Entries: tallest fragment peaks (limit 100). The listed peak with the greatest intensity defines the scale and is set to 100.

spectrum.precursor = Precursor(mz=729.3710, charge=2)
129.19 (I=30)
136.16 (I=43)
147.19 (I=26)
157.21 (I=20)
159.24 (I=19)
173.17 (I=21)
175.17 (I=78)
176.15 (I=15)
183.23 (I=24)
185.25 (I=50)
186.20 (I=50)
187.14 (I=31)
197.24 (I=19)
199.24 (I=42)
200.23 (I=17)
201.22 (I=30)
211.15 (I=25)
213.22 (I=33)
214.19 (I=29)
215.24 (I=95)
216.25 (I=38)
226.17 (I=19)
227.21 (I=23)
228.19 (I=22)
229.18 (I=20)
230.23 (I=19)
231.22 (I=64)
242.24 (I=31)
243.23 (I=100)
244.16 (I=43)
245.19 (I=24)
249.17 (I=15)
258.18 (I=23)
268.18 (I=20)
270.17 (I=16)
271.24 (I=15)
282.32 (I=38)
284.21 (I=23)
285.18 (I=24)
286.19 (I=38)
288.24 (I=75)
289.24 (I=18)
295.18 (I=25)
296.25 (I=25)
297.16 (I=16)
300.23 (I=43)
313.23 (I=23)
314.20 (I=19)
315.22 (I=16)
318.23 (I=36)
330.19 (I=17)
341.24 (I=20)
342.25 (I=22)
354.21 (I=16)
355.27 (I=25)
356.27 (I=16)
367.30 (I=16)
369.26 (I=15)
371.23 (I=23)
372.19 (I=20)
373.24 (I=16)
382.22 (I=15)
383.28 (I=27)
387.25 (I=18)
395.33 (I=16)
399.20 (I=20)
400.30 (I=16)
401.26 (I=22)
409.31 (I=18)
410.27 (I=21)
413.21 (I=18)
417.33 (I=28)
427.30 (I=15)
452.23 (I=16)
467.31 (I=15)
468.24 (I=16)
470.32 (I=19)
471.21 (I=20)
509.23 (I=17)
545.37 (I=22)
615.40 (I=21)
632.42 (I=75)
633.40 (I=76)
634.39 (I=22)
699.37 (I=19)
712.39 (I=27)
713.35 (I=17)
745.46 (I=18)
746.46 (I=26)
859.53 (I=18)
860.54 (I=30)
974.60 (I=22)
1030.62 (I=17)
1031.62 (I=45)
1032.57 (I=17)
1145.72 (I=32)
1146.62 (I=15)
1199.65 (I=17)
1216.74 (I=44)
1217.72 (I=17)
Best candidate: LEANGNNISQEIR - high
Mods: none
Elemental formula: C59H100N20O23
Calculated monoisotopic mass: 1456.7270 Da
Share of listed intensity explained: 24%
Bond coverage: 9 of 12
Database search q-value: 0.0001
Residues the ladder does not order: L1-E2, A3-N4, G5-N6
Annotation: {"y1": 175.17, "y2": 288.24, "y3": 417.33, "y4": 545.37, "y5": 632.42, "y6": 745.46, "y7": 859.53, "y9": 1030.62, "b2": 243.23, "y1-H2O": 157.21, "y2-H2O": 270.17, "y5-NH3": 615.40, "b4-H2O": 410.27, "b5-H2O": 467.31, "b5-NH3": 468.24, "a2": 215.24, "a3": 286.19}

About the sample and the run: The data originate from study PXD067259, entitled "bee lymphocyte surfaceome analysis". The biological material was derived from Apis mellifera. Sample details: material: hemocytes; extract: cell-surface tryptic shaving peptides. Protease: trypsin. Measured on Orbitrap Exploris 240 (HCD). Fragment tolerance: 0.5 m/z.